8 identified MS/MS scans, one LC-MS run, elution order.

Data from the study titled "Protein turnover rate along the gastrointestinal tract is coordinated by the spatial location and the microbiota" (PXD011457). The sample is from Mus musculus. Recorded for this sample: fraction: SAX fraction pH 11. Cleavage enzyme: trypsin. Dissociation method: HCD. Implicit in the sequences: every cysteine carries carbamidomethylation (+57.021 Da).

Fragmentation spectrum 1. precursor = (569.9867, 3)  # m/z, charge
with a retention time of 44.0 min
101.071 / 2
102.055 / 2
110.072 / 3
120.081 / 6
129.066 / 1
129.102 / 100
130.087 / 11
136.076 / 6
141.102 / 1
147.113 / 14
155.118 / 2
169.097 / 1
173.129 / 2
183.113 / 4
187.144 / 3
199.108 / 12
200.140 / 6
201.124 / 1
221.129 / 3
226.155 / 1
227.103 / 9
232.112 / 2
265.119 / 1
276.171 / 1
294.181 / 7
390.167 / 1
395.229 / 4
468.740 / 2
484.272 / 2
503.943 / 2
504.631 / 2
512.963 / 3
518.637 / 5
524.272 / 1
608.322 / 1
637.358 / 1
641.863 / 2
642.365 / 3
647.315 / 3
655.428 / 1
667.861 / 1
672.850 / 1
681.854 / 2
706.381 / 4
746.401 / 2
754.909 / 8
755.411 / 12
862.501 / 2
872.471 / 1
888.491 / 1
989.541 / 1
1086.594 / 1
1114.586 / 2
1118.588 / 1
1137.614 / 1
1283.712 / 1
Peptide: AKPEYTRPKLETFK (99%)
Chemical formula: C79H126N20O22 | Calculated monoisotopic mass: 1706.9356 Da | Cleavages seen: 9 of 13
Marked peaks: 102.055 [imm. E], 120.081 [imm. F], 129.102 [y1-H2O], 130.087 [y1-NH3], 136.076 [imm. Y], 147.113 [y1], 183.113 [b2-NH3], 200.140 [b2], 276.171 [y2-H2O], 294.181 [y2], 390.167 [internal PEY], 395.229 [y3], 524.272 [y4], 637.358 [y5], 641.863 [y10(2+)], 642.365 [y10(2+) iso1], 647.315 [internal PEYTR], 706.381 [y11(2+)], 746.401 [y12-NH3(2+)], 754.909 [y12(2+)], 755.411 [y12(2+) iso1], 862.501 [y7]

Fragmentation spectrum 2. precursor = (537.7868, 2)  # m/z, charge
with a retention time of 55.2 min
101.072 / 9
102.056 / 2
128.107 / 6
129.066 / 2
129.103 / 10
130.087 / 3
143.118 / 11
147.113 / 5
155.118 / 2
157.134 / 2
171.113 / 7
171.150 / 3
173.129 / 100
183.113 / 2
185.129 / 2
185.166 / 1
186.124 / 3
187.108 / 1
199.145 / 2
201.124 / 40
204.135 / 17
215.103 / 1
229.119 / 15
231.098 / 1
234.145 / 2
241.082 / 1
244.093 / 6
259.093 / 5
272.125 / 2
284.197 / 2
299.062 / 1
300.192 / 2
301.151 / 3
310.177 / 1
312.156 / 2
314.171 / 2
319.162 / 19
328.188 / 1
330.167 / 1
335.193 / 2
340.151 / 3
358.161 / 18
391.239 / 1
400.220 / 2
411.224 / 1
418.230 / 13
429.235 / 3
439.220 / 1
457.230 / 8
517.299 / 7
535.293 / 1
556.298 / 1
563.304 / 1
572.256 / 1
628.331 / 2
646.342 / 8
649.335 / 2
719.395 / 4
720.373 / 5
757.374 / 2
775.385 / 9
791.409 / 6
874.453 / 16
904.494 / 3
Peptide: TVVEEVVDGK (99%)
Chemical formula: C46H79N11O18 | Calculated monoisotopic mass: 1073.5605 Da | Cleavages seen: 8 of 9
Marked peaks: 102.056 [imm. E], 129.103 [y1-H2O], 130.087 [y1-NH3], 147.113 [y1], 171.150 [internal VV-CO], 173.129 [a2], 183.113 [b2-H2O], 186.124 [y2-H2O], 187.108 [y2-NH3], 199.145 [internal VV], 201.124 [b2], 204.135 [y2], 215.103 [internal VD], 229.119 [internal VE], 231.098 [internal EE-CO], 241.082 [internal EE-H2O], 259.093 [internal EE], 272.125 [internal VDG], 300.192 [b3], 301.151 [y3-H2O], 310.177 [internal VVE-H2O], 314.171 [internal VVD], 319.162 [y3], 328.188 [internal VVE], 340.151 [internal VEE-H2O], 358.161 [internal VEE], 400.220 [y4-H2O], 411.224 [b4-H2O], 418.230 [y4], 429.235 [b4], 457.230 [internal VVEE], 517.299 [y5], 628.331 [y6-H2O], 646.342 [y6], 757.374 [y7-H2O], 775.385 [y7], 874.453 [y8]
Another precursor seems to contribute: AVLAANGSMLK [z=2] - 171.113 [b2], 284.197 [b3], 391.239 [y3], 535.293 [y5], 649.335 [y6], 720.373 [y7], 791.409 [y8], 904.494 [y9]

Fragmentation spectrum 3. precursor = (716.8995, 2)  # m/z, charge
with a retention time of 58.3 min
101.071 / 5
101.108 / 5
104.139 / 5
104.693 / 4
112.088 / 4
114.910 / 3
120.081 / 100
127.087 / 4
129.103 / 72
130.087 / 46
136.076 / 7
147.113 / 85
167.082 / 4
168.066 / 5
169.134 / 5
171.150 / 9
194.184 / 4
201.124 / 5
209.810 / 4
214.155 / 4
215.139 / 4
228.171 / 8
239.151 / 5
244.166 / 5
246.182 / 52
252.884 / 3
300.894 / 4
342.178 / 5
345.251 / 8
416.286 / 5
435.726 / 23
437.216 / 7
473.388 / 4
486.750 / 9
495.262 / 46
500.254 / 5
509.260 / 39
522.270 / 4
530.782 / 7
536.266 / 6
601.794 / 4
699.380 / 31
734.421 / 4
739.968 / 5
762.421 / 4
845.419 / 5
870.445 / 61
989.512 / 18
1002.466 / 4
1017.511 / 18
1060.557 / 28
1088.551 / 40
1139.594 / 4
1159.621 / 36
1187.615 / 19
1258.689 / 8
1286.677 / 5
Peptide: VGRTIGDGNFAVVK (90%)
Chemical formula: C63H105N19O19 | Calculated monoisotopic mass: 1431.7834 Da | Cleavages seen: 6 of 13
Marked peaks: 101.108 [imm. K], 112.088 [imm. R-NH3], 120.081 [imm. F], 129.103 [a2], 130.087 [y1-NH3], 147.113 [y1], 215.139 [internal TI], 228.171 [y2-H2O], 246.182 [y2], 345.251 [y3], 416.286 [y4], 435.726 [b9(2+)], 500.254 [b10-H2O(2+)], 509.260 [b10(2+)], 536.266 [b11-NH3(2+)], 699.380 [b7], 734.421 [y7], 870.445 [b9], 989.512 [a10], 1017.511 [b10], 1060.557 [a11], 1088.551 [b11], 1159.621 [a12], 1187.615 [b12], 1258.689 [y12-H2O], 1286.677 [b13]

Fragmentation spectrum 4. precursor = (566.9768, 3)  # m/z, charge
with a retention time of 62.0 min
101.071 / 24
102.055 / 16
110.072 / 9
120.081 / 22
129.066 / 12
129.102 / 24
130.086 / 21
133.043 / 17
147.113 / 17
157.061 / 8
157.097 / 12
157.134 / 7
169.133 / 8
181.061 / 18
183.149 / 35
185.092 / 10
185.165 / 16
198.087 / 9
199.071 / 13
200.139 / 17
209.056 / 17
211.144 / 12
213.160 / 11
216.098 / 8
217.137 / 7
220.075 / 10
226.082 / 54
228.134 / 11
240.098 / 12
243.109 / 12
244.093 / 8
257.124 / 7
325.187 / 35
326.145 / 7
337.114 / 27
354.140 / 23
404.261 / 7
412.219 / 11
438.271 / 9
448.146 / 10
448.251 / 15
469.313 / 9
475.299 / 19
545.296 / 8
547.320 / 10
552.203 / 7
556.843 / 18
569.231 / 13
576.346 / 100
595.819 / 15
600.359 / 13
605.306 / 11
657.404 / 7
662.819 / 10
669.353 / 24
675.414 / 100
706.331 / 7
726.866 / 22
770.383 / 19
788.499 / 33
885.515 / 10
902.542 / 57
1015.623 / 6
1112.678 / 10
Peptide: ENQQSPINIVTARTK (99%)
Chemical formula: C71H123N23O25 | Calculated monoisotopic mass: 1697.9060 Da | Cleavages seen: 11 of 14
Marked peaks: 101.071 [imm. Q], 102.055 [a1], 129.102 [y1-H2O], 130.086 [y1-NH3], 147.113 [y1], 157.097 [internal SP-CO], 183.149 [internal PI-CO], 185.092 [internal SP], 185.165 [internal IV-CO], 200.139 [internal IN-CO], 211.144 [internal PI], 213.160 [internal IV], 216.098 [a2], 226.082 [b2-H2O], 228.134 [internal IN], 243.109 [internal NQ], 244.093 [b2], 257.124 [internal QQ], 325.187 [internal PIN], 354.140 [b3-H2O], 404.261 [y3], 412.219 [internal SPIN], 438.271 [internal PINI], 475.299 [y4], 556.843 [y10(2+)], 569.231 [b5-H2O], 576.346 [y5], 600.359 [y11(2+)], 657.404 [y6-H2O], 675.414 [y6], 788.499 [y7], 885.515 [y8-NH3], 902.542 [y8], 1015.623 [y9], 1112.678 [y10]

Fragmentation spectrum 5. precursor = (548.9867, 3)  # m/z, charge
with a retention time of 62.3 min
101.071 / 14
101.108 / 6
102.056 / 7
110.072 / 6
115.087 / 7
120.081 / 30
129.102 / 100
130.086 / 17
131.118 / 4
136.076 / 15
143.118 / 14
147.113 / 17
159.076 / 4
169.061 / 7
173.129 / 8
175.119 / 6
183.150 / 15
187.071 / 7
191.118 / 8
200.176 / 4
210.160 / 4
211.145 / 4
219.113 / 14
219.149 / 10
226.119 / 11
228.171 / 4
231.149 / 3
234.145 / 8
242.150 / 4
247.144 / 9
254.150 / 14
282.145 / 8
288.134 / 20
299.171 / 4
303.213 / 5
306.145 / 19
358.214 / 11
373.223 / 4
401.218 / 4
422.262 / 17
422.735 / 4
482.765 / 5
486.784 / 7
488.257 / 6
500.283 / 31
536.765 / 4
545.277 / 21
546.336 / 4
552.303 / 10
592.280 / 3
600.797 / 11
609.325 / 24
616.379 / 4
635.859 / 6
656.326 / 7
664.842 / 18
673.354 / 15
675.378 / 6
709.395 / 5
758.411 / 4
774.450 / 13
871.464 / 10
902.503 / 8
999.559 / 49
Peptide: KVFASLPQVERGVSK (99%)
Chemical formula: C74H125N21O21 | Calculated monoisotopic mass: 1643.9359 Da | Cleavages seen: 9 of 14
Marked peaks: 101.071 [imm. Q], 101.108 [a1], 102.056 [imm. E], 120.081 [imm. F], 129.102 [y1-H2O], 130.086 [y1-NH3], 147.113 [y1], 200.176 [a2], 210.160 [b2-H2O], 211.145 [b2-NH3], 228.171 [b2], 234.145 [y2], 288.134 [internal FAS-H2O], 306.145 [internal FAS], 358.214 [b3-NH3], 500.283 [y9(2+)], 546.336 [y5], 635.859 [y12(2+)], 675.378 [y6], 709.395 [y13(2+)], 774.450 [y7], 902.503 [y8], 999.559 [y9]

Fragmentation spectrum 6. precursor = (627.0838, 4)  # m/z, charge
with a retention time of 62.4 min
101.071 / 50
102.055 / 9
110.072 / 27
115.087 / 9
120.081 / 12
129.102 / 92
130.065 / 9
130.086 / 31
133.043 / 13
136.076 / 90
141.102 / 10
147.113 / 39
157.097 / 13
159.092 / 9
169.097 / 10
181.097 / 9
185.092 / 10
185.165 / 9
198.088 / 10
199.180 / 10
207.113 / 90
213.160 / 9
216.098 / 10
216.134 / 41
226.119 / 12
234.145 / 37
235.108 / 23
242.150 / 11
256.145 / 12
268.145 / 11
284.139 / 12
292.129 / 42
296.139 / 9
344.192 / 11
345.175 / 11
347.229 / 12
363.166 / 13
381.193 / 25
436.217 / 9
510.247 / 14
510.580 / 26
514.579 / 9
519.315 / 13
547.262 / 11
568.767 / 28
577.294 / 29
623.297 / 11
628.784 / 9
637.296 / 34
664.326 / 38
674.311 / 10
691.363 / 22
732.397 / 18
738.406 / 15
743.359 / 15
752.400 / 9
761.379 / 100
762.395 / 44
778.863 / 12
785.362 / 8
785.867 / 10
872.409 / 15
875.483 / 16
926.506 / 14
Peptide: AYGASKPFGKPAGTGLLQPSGGTQSK (90%)
Chemical formula: C111H177N31O35 | Calculated monoisotopic mass: 2504.3023 Da | Cleavages seen: 9 of 25
Marked peaks: 101.071 [imm. Q], 120.081 [imm. F], 129.102 [y1-H2O], 130.086 [y1-NH3], 136.076 [imm. Y], 141.102 [internal PA-CO], 147.113 [y1], 157.097 [internal PS-CO], 169.097 [internal PA], 185.092 [internal PS], 198.088 [internal QS-H2O], 207.113 [a2], 216.098 [internal QS], 216.134 [y2-H2O], 226.119 [internal QP], 234.145 [y2], 235.108 [b2], 242.150 [internal LQ], 292.129 [b3], 344.192 [y3-H2O], 345.175 [y3-NH3], 363.166 [b4], 381.193 [y8(2+)], 436.217 [y9-H2O(2+)], 577.294 [y6], 664.326 [y7], 752.400 [b16(2+)], 761.379 [y8], 872.409 [y9-NH3]

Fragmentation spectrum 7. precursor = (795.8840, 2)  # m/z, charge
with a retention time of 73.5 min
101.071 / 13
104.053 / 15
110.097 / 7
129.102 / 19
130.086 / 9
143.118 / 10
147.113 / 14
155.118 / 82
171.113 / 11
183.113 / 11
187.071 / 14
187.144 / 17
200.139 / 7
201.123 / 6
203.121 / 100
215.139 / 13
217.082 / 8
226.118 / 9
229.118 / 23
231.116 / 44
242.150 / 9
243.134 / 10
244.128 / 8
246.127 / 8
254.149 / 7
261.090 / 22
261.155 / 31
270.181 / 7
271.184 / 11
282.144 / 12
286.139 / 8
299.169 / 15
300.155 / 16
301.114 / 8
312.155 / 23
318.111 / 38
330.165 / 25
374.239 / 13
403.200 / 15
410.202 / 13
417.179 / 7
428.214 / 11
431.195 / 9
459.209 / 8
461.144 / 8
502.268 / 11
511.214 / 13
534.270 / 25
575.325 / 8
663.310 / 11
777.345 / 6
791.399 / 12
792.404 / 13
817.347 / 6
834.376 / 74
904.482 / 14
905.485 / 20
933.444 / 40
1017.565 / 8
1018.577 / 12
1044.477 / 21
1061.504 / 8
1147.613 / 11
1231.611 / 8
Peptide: VMEGLQVGNECLNK (99%)
Chemical formula: C65H111N19O23S2 | Calculated monoisotopic mass: 1589.7542 Da | Cleavages seen: 11 of 13
Marked peaks: 101.071 [imm. Q], 104.053 [imm. M], 129.102 [y1-H2O], 130.086 [y1-NH3], 143.118 [internal GL-CO], 147.113 [y1], 171.113 [internal GL], 187.071 [internal EG], 203.121 [a2], 231.116 [b2], 242.150 [internal LQ], 244.128 [y2-NH3], 261.090 [internal ME], 261.155 [y2], 282.144 [internal EGL-H2O], 299.169 [internal GLQ], 300.155 [internal EGL], 301.114 [internal GNE], 318.111 [internal MEG], 374.239 [y3], 417.179 [b4], 428.214 [internal EGLQ], 431.195 [internal MEGL], 461.144 [internal GNEC], 534.270 [y4], 663.310 [y5], 817.347 [y7-NH3], 834.376 [y7], 933.444 [y8], 1044.477 [y9-NH3], 1061.504 [y9], 1231.611 [y11]
Another precursor seems to contribute: IDTIEIITDRQSGK [z=2] - 229.118 [b2], 330.165 [b3], 575.325 [y5], 791.399 [y7], 904.482 [y8], 1017.565 [y9]

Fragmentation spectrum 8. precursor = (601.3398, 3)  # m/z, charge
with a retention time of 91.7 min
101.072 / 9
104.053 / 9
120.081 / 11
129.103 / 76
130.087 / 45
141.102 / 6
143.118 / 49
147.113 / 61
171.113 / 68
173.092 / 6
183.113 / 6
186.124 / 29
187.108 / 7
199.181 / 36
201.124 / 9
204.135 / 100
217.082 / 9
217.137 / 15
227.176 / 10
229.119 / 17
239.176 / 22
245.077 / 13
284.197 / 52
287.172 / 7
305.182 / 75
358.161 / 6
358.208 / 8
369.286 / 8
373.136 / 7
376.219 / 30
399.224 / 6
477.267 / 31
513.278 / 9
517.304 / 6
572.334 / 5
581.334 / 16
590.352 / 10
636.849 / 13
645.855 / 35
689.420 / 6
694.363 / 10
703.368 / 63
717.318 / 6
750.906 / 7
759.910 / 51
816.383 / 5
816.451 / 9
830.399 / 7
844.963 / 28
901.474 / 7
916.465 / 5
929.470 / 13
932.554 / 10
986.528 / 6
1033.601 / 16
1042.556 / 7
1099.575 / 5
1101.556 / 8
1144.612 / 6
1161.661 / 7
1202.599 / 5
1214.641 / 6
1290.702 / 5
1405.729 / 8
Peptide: LGLLDEQTSRVLTATGK (99%)
Chemical formula: C77H136N22O27 | Calculated monoisotopic mass: 1800.9945 Da | Cleavages seen: 15 of 16
Marked peaks: 101.072 [imm. Q], 129.103 [y1-H2O], 130.087 [y1-NH3], 143.118 [a2], 147.113 [y1], 171.113 [b2], 173.092 [internal TA], 186.124 [y2-H2O], 187.108 [y2-NH3], 199.181 [internal LL-CO], 201.124 [internal LD-CO], 204.135 [y2], 217.082 [internal DE-CO], 227.176 [internal LL], 229.119 [internal LD], 245.077 [internal DE], 284.197 [b3], 287.172 [y3-H2O], 305.182 [y3], 358.161 [internal LDE], 358.208 [y4-H2O], 373.136 [internal DEQ], 376.219 [y4], 399.224 [internal GLLD], 477.267 [y5], 517.304 [y10(2+)], 581.334 [y11(2+)], 590.352 [y6], 636.849 [y12-H2O(2+)], 645.855 [y12(2+)], 689.420 [y7], 694.363 [y13-H2O(2+)], 703.368 [y13(2+)], 750.906 [y14-H2O(2+)], 759.910 [y14(2+)], 816.451 [y15(2+)], 844.963 [y16(2+)], 932.554 [y9], 1033.601 [y10], 1161.661 [y11], 1290.702 [y12], 1405.729 [y13]